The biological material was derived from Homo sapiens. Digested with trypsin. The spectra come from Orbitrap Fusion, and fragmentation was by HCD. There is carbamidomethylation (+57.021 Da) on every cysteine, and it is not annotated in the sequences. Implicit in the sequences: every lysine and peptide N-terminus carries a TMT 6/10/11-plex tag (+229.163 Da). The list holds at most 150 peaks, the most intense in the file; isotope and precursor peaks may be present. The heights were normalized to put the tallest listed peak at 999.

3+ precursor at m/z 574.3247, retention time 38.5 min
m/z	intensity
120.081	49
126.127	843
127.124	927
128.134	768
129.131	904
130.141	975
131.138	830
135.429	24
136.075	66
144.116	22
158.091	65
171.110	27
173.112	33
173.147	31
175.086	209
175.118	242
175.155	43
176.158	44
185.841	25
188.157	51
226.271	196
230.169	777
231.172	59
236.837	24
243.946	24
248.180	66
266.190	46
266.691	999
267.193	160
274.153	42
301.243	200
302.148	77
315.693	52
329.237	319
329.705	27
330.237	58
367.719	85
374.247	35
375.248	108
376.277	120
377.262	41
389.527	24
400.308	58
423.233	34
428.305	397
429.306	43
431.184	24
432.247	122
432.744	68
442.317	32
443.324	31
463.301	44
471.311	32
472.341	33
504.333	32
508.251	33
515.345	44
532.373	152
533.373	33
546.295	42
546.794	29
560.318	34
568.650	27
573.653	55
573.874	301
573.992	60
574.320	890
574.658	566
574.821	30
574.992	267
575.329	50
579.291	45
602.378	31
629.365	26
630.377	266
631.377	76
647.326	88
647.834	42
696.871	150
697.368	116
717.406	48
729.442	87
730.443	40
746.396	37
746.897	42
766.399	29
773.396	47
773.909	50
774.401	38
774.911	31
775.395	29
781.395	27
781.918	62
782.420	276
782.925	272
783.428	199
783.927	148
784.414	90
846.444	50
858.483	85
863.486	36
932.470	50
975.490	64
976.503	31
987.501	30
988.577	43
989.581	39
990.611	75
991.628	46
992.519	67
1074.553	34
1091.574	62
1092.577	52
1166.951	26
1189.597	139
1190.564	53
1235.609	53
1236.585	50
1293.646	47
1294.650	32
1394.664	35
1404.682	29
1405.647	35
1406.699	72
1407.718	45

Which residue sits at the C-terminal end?
Arginine (R).

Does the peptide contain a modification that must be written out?
Yes, the peptide carries oxidation on W3.

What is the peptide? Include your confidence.
VVW(+15.99)VEESDKR (90%)

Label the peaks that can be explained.
| m/z | ion |
|---|---|
| 126.13 | tag reporter |
| 127.12 | tag reporter |
| 128.13 | tag reporter |
| 129.13 | tag reporter |
| 130.14 | tag reporter |
| 131.14 | tag reporter |
| 158.09 | y1-NH3 |
| 175.12 | y1 |
| 230.17 | cleaved tag |
| 231.17 | cleaved tag iso1 |
| 266.69 | y2++ |
| 267.19 | y2++ iso1 |
| 274.15 | int. VW(+15.99)-CO |
| 301.24 | a1 |
| 302.15 | int. VW(+15.99) |
| 315.69 | y3-NH3++ |
| 329.24 | b1 |
| 330.24 | b1 iso1 |
| 367.72 | y4++ |
| 400.31 | a2 |
| 423.23 | y5-H2O++ |
| 428.31 | b2 |
| 429.31 | b2 iso1 |
| 432.25 | y5++ |
| 515.35 | y2-NH3 |
| 532.37 | y2 |
| 533.37 | y2 iso1 |
| 546.30 | y7++ |
| 546.79 | y7++ iso1 |
| 560.32 | int. SDK |
| 568.65 | prec-NH3+++ |
| 574.32 | prec+++ |
| 574.66 | prec+++ iso1 |
| 574.99 | prec+++ iso2 |
| 575.33 | prec+++ iso3 |
| 602.38 | a3 |
| 630.38 | b3 |
| 631.38 | b3 iso1 |
| 647.33 | y8++ |
| 647.83 | y8++ iso1 |
| 696.87 | y9++ |
| 697.37 | y9++ iso1 |
| 717.41 | y4-NH3 |
| 729.44 | b4 |
| 730.44 | b4 iso1 |
| 846.44 | y5-NH3 |
| 858.48 | b5 |
| 863.49 | y5 |
| 975.49 | y6-NH3 |
| 992.52 | y6 |
| 1074.55 | b7 |
| 1091.57 | y7 |
| 1092.58 | y7 iso1 |
| 1189.60 | b8 |
| 1293.65 | y8 |
| 1294.65 | y8 iso1 |